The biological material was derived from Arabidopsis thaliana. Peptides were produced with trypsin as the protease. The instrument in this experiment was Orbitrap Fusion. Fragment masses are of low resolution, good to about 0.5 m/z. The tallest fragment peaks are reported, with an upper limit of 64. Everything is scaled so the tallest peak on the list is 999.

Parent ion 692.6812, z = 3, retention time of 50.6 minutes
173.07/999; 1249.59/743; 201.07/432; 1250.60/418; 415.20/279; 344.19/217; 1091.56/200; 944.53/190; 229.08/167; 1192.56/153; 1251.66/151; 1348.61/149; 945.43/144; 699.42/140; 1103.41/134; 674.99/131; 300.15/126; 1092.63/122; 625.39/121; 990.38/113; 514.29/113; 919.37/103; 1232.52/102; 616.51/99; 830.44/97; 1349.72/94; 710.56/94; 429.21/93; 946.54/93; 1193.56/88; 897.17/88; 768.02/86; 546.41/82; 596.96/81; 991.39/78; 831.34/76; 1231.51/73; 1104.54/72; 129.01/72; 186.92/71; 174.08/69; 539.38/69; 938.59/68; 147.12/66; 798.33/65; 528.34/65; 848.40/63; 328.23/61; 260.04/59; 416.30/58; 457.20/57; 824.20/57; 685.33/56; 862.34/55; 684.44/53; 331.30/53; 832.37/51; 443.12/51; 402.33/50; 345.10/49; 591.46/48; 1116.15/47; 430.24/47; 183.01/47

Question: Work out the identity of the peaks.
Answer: 147.12 (y1) | 173.07 (a2) | 201.07 (b2) | 331.30 (y3) | 402.33 (y4) | 429.21 (b4) | 514.29 (a5) | 539.38 (y5) | 546.41 (y9++) | 596.96 (y10++) | 616.51 (y11-H2O++) | 625.39 (y11++) | 674.99 (y12++) | 699.42 (y6) | 710.56 (y13++) | 768.02 (y14++) | 830.44 (y7) | 938.59 (y17++) | 944.53 (y8) | 945.43 (y8 13C) | 1091.56 (y9) | 1092.63 (y9 13C) | 1192.56 (y10) | 1193.56 (y10 13C) | 1249.59 (y11) | 1250.60 (y11 13C) | 1348.61 (y12) | 1349.72 (y12 13C)

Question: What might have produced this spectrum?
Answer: TVLDIDAVGTFNMC(cam)HAALK (prob. 99%)

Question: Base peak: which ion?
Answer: Peak m/z 173.07 -> a2: the first 2 residues (TV), charge 1+, minus CO.

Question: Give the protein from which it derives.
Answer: Peroxisomal 2,4-dienoyl-CoA reductase [(3E)-enoyl-CoA-producing] (At3g12800, Q9LTV6), residues 115 to 133; number of other genes with the same peptide: 2.

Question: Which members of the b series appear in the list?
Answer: b2 and b4.